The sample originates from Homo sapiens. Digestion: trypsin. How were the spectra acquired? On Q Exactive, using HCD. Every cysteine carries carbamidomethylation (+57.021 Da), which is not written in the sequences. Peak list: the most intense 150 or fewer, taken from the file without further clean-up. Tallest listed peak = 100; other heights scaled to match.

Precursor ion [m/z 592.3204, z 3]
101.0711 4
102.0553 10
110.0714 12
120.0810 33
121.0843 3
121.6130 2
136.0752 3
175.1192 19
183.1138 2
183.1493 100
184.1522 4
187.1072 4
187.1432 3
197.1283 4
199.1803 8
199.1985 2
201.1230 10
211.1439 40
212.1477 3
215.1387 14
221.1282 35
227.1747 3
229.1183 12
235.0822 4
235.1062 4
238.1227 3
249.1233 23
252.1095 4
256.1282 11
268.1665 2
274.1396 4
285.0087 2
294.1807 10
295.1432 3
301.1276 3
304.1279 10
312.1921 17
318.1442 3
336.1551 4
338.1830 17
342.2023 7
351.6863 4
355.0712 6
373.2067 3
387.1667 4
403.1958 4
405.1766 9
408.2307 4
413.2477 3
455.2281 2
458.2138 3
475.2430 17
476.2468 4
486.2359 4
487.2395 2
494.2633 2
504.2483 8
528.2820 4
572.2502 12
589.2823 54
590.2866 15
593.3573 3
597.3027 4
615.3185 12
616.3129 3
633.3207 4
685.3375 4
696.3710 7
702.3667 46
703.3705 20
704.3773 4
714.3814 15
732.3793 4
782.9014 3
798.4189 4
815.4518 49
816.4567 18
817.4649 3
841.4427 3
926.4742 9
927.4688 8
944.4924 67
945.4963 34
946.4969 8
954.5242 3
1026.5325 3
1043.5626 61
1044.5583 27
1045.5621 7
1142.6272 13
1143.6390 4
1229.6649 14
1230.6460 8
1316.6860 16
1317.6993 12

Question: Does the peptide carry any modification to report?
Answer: No modifications to list.

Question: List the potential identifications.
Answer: PLTFSSVVELINHYR, probability 0.99

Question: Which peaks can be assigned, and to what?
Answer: imm E (102.0553) | imm H (110.0714) | imm F (120.0810) | imm F 13C (121.0843) | imm Y (136.0752) | y1 (175.1192) | a2 (183.1493) | a2 13C (184.1522) | int. SV (187.1072) | int. LT-CO (187.1432) | int. LT-H2O (197.1283) | int. LI-CO (199.1803) | int. VE-CO (201.1230) | b2 (211.1439) | b2 13C (212.1477) | int. LT (215.1387) | int. TF-CO (221.1282) | int. LI (227.1747) | int. VE (229.1183) | int. FS (235.1062) | y3^2 (238.1227) | int. TF (249.1233) | int. NH (252.1095) | int. SSV-H2O (256.1282) | int. SSV (274.1396) | b3-H2O (294.1807) | y4^2 (295.1432) | int. HY (301.1276) | b3 (312.1921) | int. TFS-H2O (318.1442) | int. TFS (336.1551) | y2 (338.1830) | int. VEL (342.2023) | y5^2 (351.6863) | int. SSVV (373.2067) | y6^2 (408.2307) | y3-NH3 (458.2138) | y3 (475.2430) | y3 13C (476.2468) | b5-H2O (528.2820) | y4-NH3 (572.2502) | y4 (589.2823) | y4 13C (590.2866) | b6-H2O (615.3185) | b6 (633.3207) | y5-NH3 (685.3375) | y5 (702.3667) | y5 13C (703.3705) | y5 13C2 (704.3773) | b7-H2O (714.3814) | b7 (732.3793) | y13^2 (782.9014) | y6-NH3 (798.4189) | y6 (815.4518) | y6 13C (816.4567) | y6 13C2 (817.4649) | y7-H2O (926.4742) | y7 (944.4924) | y7 13C (945.4963) | y7 13C2 (946.4969) | y8-NH3 (1026.5325) | y8 (1043.5626) | y8 13C (1044.5583) | y8 13C2 (1045.5621) | y9 (1142.6272) | y9 13C (1143.6390) | y10 (1229.6649) | y11 (1316.6860) | y11 13C (1317.6993)

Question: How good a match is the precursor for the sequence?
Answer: The error is -1.1 ppm relative to the theoretical m/z of 592.3211.

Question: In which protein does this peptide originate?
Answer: Phosphatidylinositol 3-kinase regulatory subunit alpha (PIK3R1, P27986), residues 395 to 409.

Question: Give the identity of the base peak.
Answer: At m/z 183.1493: a2, corresponding to the first 2 residues (PL), charge 1+, minus CO.